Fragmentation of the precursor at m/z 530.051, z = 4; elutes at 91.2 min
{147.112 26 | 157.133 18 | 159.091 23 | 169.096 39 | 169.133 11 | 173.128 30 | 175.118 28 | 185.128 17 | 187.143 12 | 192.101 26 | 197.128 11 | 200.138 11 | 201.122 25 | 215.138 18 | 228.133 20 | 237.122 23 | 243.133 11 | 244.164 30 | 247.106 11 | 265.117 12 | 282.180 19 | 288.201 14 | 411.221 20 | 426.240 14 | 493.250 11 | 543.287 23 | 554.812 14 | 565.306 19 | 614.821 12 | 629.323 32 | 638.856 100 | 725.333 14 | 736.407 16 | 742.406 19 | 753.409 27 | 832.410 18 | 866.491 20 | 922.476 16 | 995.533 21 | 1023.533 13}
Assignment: ISSVQNIVPALEIANQHRK
Estimated probability: 99%
Modifications: none
Chemical formula: C92H157N29O28
Calculated mass: 2116.1753 Da
Share of listed intensity explained: 62%
Precursor neutral mass: 2116.175 Da
Residues the ladder does not order: I1-S2, S3-N6, P9-A10, A14-R18
Ion assignments: 147.112 = y1 | 157.133 = int. AL-CO | 169.096 = int. PA | 169.133 = int. VP-CO | 173.128 = a2 | 185.128 = int. AL | 197.128 = int. VP | 200.138 = int. VQ-CO | 201.122 = b2 | 215.138 = int. LE-CO | 228.133 = int. VQ | 243.133 = int. LE | 282.180 = int. PAL | 411.221 = int. PALE | 426.240 = y11 3+ | 554.812 = y9 2+ | 629.323 = b6 | 638.856 = y11 2+ | 742.406 = b7 | 753.409 = y6 | 866.491 = y7 | 995.533 = y8

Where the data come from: Derived from Sparus aurata. Enzyme used for proteolysis: trypsin. Acquisition was done on Q Exactive.